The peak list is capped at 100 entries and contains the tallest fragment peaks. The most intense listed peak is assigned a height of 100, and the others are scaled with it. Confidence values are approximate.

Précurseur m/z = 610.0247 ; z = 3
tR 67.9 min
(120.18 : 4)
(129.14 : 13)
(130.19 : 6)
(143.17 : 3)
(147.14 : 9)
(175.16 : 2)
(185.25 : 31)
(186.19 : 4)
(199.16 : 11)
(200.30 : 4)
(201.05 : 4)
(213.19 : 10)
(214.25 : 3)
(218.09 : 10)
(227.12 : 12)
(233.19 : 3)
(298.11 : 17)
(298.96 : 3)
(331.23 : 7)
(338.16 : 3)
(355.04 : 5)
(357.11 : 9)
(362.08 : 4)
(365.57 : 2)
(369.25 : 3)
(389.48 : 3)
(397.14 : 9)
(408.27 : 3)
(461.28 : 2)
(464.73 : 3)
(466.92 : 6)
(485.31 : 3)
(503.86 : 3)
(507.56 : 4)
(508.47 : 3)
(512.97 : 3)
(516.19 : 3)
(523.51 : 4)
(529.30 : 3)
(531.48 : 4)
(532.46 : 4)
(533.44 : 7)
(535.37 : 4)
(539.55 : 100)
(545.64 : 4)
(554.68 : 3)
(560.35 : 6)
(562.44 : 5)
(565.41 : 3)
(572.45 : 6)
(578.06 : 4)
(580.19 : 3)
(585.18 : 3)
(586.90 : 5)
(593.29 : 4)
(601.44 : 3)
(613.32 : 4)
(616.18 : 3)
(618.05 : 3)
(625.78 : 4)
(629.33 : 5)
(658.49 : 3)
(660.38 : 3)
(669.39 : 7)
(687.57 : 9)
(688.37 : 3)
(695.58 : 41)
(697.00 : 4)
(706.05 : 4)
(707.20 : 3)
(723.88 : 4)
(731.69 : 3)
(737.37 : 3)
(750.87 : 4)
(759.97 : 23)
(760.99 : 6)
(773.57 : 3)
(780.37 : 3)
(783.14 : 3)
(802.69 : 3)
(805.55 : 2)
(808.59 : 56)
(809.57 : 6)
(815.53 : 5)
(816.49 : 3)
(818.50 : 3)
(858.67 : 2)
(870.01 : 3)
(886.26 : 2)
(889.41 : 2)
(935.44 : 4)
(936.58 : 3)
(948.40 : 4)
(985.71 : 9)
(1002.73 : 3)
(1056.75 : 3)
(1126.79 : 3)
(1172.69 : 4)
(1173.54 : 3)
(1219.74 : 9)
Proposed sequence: IVPEAVYAGIKDQIIAK (almost certain, 99%)
Modified residues: none; Theoretical neutral mass: 1827.0506 Da; Cleavages seen: 12 of 16; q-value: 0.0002; Order not fixed by the main ion series: I1-V2, A5-V6, G9-I10, Q13-I14
Annotation:
129.14  y1-18
147.14  y1
185.25  a2
213.19  b2
218.09  y2
331.23  y3
539.55  y15^3
572.45  y5
669.39  y6-18
687.57  y6
695.58  y13^2
759.97  y14^2
808.59  y15^2
815.53  y7
816.49  y7+i
985.71  y9
1056.75  y10
1219.74  y11

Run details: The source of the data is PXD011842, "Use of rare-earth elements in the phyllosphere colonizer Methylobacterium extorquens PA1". Source organism: Methylorubrum extorquens PA1. Recorded for this sample: strain: PA1; material: bacterial cells. The sample was digested using trypsin. Acquisition details: instrument Orbitrap Fusion, fragmentation HCD. The fragment scans are low resolution (about ±0.5 m/z).